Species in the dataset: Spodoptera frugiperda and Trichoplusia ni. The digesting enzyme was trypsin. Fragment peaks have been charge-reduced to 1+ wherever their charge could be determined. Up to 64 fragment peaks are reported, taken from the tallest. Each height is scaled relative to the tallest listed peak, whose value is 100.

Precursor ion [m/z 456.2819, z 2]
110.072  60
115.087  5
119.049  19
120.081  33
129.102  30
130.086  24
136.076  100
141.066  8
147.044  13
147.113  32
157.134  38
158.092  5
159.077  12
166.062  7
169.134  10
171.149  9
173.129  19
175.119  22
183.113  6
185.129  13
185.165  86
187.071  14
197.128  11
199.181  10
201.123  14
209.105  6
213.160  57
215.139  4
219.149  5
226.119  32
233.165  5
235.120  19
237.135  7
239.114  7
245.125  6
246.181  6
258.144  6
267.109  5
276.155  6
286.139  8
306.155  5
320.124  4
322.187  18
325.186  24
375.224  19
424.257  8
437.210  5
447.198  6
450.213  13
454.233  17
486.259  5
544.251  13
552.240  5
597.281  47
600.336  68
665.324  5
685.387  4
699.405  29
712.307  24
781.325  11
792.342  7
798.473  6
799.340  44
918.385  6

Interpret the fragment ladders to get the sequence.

The precursor's neutral mass is 910.549 Da, given m/z 456.2819 and charge 2+.

y series, read from the C-terminus, starting from water plus a proton (19.018):
y1 147.113: +128.095 = K
y2 276.155: +129.042 = E
y3 375.224: +99.069 = V
y5 600.336: +225.112 = possibly P + Q
y6 699.405: +99.069 = V
y7 798.473: +99.068 = V
The last y ion falls 113.08 short of MH+, which corresponds to L/I

Combined: LVV<gap 225.112>VEK. These steps give only the mass of each gap. Read L as L or I.

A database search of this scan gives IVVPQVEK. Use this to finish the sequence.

Gap 225.112 -> PQ (225.111)
Peptide mass: 910.549 Da (calculated).

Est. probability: 0.99
Interpreted peaks:
- y1, 147.113
- y2, 276.155
- y3, 375.224
- y5, 600.336
- y6, 699.405
- y7, 798.473
- b2, 213.160
- y1-H2O, 129.102
- y1-NH3, 130.086
- y2-H2O, 258.144
- y4-NH3, 486.259
- a2, 185.165
- int. VPQ, 325.186
- int. VVPQ, 424.257
- int. PQVE, 454.233